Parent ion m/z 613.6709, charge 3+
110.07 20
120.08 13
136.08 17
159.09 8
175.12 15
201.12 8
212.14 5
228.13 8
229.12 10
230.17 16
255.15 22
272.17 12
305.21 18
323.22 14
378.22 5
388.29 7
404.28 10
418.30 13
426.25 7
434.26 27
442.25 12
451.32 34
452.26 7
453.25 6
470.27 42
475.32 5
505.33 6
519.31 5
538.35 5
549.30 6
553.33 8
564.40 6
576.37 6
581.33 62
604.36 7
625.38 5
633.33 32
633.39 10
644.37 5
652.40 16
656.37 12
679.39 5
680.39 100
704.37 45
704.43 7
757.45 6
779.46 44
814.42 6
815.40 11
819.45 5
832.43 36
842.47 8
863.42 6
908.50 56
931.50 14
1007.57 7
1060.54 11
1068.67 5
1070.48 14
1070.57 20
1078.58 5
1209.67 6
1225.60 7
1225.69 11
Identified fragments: 680.39 -> b3, 581.33 -> b2, 908.50 -> b5, 704.37 -> y6, 779.46 -> b4, 470.27 -> y4, 832.43 -> y7, 633.33 -> y5, 434.26 -> b1, 255.15 -> y2-NH3, 305.21 -> whole tag, 136.08 -> Imm-Y, 652.40 -> a3, 175.12 -> y1, 931.50 -> y8, 120.08 -> Imm-F, 272.17 -> y2, 1060.54 -> y9, 815.40 -> y7-NH3, 229.12 -> int. VE, 228.13 -> int. VQ, 553.33 -> a2, 201.12 -> int. VE-CO, 1007.57 -> b6, 452.26 -> y4-H2O, 814.42 -> y7-H2O, 453.25 -> y4-NH3
Best hit: [TMTpro]-EFVVEVQAYPTPR (prob. 99%)
Chemical formula: C79[13C]7H132N18[15N]2O24
Calculated monoisotopic mass: 1837.9899 Da
Precursor error: +0.5 ppm
From protein: Platelet-derived growth factor receptor alpha (Pdgfra, P26618)
Position in protein: 334-346
Taxon: Mus musculus
Neutral mass: 1837.991 Da
Order not shown by the fragments: P10-T11

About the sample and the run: Species sampled: Mus musculus. Sample details: material: chondrocytes; extract: total protein (unenriched); fraction: 12. The peptides result from digestion with trypsin. Data were collected on Orbitrap Fusion Lumos.